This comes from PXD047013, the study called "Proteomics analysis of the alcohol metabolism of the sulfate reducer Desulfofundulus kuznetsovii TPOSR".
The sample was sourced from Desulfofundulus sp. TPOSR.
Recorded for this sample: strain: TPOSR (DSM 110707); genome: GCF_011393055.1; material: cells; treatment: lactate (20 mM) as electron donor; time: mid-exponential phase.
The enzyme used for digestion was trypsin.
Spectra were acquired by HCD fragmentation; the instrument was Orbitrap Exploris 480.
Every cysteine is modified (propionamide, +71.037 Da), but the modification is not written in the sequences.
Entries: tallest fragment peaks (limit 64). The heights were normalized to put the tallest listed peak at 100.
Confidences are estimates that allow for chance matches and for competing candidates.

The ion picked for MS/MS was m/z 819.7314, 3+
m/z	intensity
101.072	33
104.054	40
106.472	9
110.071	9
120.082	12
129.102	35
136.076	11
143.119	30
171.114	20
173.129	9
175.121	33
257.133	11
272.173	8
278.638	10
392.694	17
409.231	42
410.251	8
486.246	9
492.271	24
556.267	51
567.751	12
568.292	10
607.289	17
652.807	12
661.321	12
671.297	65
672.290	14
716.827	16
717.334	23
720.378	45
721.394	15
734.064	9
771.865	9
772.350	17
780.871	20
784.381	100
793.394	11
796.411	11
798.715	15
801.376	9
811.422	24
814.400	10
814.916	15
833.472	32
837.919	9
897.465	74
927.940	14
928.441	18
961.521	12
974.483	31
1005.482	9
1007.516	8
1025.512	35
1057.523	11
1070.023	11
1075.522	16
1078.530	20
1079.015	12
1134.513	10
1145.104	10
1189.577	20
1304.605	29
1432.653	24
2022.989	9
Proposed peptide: GLMTTVHAYTNDQQILDM(ox)PHR
Probability correct: 0.99
Mods: oxidation on M18
Calculated mass: 2456.1577 Da
Precursor mass error: +6.0 ppm
Backbone bonds with an ion: 15 of 20
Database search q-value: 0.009
From protein: Glyceraldehyde-3-phosphate dehydrogenase (SAMN02745219_00590, A0A1M6C463)
Location: 181-201
Precursor neutral mass: 2456.172 Da
What each peak is: 101.07 [imm Q], 104.05 [imm M], 110.07 [imm H], 136.08 [imm Y], 143.12 [a2], 171.11 [b2], 175.12 [y1], 278.64 [y4^2], 392.69 [y6^2], 409.23 [y3], 486.25 [b5-H2O], 492.27 [y4-CH4SO], 556.27 [y4], 568.29 [y9-H2O^2], 652.81 [b12^2], 671.30 [y5], 716.83 [b13^2], 717.33 [b13^2 13C], 720.38 [y6-CH4SO], 771.87 [b14-H2O^2], 772.35 [b14-NH3^2], 780.87 [b14^2], 784.38 [y6], 793.39 [b8-H2O], 811.42 [b8], 833.47 [y7-CH4SO], 897.47 [y7], 927.94 [y15^2], 928.44 [y15^2 13C], 961.52 [y8-CH4SO], 974.48 [b9], 1007.52 [y8-H2O], 1025.51 [y8], 1057.52 [b10-H2O], 1070.02 [y18-NH3^2], 1075.52 [b10], 1078.53 [y18^2], 1189.58 [b11], 1304.61 [b12], 1432.65 [b13]